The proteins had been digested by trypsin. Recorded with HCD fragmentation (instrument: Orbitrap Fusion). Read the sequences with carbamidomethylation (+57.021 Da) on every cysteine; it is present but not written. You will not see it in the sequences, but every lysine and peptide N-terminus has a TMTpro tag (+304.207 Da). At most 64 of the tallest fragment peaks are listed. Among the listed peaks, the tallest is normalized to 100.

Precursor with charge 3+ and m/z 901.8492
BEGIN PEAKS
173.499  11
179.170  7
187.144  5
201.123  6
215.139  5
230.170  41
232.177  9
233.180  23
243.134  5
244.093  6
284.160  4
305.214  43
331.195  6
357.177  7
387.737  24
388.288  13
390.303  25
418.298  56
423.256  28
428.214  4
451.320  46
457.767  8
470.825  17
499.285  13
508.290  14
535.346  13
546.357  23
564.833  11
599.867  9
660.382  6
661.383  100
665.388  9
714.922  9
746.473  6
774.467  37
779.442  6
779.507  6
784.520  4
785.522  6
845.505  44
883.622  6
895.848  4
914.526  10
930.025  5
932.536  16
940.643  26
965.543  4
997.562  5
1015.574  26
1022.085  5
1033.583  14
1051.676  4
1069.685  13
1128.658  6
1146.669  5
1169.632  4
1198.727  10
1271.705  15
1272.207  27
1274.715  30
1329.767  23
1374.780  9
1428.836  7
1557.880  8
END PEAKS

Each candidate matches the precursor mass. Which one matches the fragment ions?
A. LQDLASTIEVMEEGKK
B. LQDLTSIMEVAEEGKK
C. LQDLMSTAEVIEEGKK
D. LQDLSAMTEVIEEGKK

Answer: A
Matched b and y ions by option: 26 for A, 14 for B, 14 for C and 15 for D.

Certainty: confident, 99%
What each peak is: 661.383 (b3+); 418.298 (b1+); 451.320 (y1+); 845.505 (b5+); 305.214 (whole tag); 774.467 (b4+); 940.643 (y3+); 1015.574 (b7-H2O+); 390.303 (a1+); 1329.767 (y6+); 546.357 (b2+); 470.825 (y3++); 932.536 (b6+); 1033.583 (b7+); 1069.685 (y4+); 535.346 (y4++); 1198.727 (y5+); 914.526 (b6-H2O+); 714.922 (y7++); 1374.780 (b10+); 599.867 (y5++); 665.388 (y6++); 1557.880 (y8+); 357.177 (int QDL); 1428.836 (y7+); 244.093 (int QD); 1128.658 (b8-H2O+); 746.473 (a4+); 779.442 (y8++); 883.622 (y2+); 243.134 (int IE); 930.025 (y11++); 215.139 (int TI); 1146.669 (b8+); 187.144 (int TI-CO); 1022.085 (y13++); 1051.676 (y4-H2O+); 895.848 (parent-H2O+++); 965.543 (y12++); 428.214 (int QDLA)